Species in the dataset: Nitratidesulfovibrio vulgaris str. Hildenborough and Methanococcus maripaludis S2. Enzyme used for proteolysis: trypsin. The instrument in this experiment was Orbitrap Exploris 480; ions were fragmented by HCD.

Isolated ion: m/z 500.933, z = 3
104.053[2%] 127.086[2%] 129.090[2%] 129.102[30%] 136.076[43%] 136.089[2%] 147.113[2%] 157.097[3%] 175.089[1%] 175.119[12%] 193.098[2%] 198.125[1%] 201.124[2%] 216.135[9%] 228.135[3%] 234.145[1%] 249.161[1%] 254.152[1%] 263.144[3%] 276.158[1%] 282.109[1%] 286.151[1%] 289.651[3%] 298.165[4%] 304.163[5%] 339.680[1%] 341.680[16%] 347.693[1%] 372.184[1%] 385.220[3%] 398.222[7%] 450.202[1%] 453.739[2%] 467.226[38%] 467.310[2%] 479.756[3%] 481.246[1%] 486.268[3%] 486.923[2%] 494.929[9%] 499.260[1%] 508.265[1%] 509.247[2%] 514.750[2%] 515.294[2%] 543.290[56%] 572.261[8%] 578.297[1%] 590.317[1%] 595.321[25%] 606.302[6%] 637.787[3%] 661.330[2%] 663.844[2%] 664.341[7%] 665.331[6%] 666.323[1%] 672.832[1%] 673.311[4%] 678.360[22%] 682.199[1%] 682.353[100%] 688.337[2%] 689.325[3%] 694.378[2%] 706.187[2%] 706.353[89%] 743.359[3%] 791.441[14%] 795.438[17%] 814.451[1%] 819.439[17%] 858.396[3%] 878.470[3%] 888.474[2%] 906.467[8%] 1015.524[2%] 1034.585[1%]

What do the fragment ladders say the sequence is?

The precursor appears at m/z 500.933 with charge 3+; its neutral mass is 1499.777 Da.

y-ion ladder, read starting at the C-terminus, from H2O plus a proton (19.018):
y1 175.119: +156.101 = R
y2 304.163: +129.044 = E
y3 467.226: +163.063 = Y
y4 595.321: +128.095 = K
y5 682.353: +87.032 = S
y6 795.438: +113.085 = L/I
y8 1015.524: +220.086 = maybe G + Y; order not shown
From the final y ion to the whole peptide (MH+): 485.26 = a gap of unknown composition

Start at 1.007 (a proton) and follow the b series from the N-terminus:
b2 286.151: +285.144 = maybe E + R, or V + W; order not shown
b3 385.220: +99.069 = V
b4 486.268: +101.048 = T
b5 543.290: +57.022 = G
b6 706.353: +163.063 = Y
b7 819.439: +113.086 = L/I
b8 906.467: +87.028 = S

So far the sequence reads {285.144}VTGYLSKYER, with masses in place of the unread parts. Read L as L or I.

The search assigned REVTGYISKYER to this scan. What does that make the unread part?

RE weighs 285.144, for the gap of 285.144.
Its calculated mass is 1499.773 Da, and the precursor gives 1499.777.

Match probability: 99%
Matched peaks: y1 at 175.119, y2 at 304.163, y3 at 467.226, y4 at 595.321, y4(2+) at 298.165, y5 at 682.353, y5(2+) at 341.680, y6 at 795.438, y6(2+) at 398.222, y7(2+) at 479.756, y8 at 1015.524, y8(2+) at 508.265, b2 at 286.151, b3 at 385.220, b4 at 486.268, b5 at 543.290, b6 at 706.353, b7 at 819.439, b8 at 906.467, b8(2+) at 453.739, b11(2+) at 663.844, y3-NH3 at 450.202, y4-NH3 at 578.297, y4-NH3(2+) at 289.651, y5-H2O at 664.341, y5-NH3 at 665.331, y8-H2O(2+) at 499.260, b5-H2O(2+) at 263.144, b6-H2O at 688.337, b6-NH3 at 689.325, b10-H2O(2+) at 590.317, a5 at 515.294, a6 at 678.360, a7 at 791.441, a8 at 878.470, precursor-H2O(3+) at 494.929, internal-SK-H2O at 198.125, internal-VT at 201.124, internal-SK at 216.135, immonium Y at 136.076
Likely co-fragmented peptide: GVAMNAVDHPYGGGR [z=3] - b2 at 157.097, b3 at 228.135, y5 at 509.247, y6 at 606.302, y7 at 743.359